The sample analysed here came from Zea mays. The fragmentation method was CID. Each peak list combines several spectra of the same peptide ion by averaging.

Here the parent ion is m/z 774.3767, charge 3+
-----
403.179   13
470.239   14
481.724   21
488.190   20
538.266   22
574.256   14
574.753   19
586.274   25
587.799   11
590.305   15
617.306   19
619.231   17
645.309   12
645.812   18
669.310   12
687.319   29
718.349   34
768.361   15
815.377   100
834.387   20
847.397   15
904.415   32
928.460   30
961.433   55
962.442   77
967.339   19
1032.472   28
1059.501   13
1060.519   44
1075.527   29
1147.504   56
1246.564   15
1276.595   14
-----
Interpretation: KDGADVTFQLVDAGGETFSAHR - 99%
Modifications: none
Calculated monoisotopic mass: 2320.1084 Da
Matched intensity: 67%
Backbone bonds with an ion: 13 of 21
Annotated peaks: {"y4": 470.239, "y5": 617.306, "y6": 718.349, "y7": 847.397, "y8": 904.415, "y9": 961.433, "y10": 1032.472, "y11": 1147.504, "y11++": 574.256, "y12": 1246.564, "b6": 586.274, "b7": 687.319, "b8": 834.387, "b9": 962.442, "b9++": 481.724, "b10": 1075.527, "b10++": 538.266, "b11++": 587.799, "b12++": 645.309, "b7-H2O": 669.310, "precursor-H2O+++": 768.361, "y11++ isotope": 574.753, "b12++ isotope": 645.812}